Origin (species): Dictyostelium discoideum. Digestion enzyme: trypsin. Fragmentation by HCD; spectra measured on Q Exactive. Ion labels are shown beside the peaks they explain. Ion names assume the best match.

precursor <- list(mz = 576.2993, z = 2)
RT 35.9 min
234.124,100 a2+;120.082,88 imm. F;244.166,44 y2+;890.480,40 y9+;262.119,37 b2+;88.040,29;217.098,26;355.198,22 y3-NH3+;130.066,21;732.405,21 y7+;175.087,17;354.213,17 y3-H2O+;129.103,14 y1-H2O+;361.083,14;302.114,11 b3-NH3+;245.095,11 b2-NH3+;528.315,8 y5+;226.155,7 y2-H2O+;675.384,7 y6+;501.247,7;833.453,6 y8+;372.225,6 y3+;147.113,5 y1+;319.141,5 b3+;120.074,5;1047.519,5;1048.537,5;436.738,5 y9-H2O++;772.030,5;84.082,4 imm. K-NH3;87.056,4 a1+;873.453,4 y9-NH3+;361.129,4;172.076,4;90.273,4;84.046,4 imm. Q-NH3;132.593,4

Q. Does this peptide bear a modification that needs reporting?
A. No, none to report.

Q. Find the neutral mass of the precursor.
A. 1150.584 Da, the result of (m/z minus 1.00728) times 2.

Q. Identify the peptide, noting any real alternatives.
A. NFGTGFGVQPK, confident

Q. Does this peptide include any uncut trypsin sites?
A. No, none.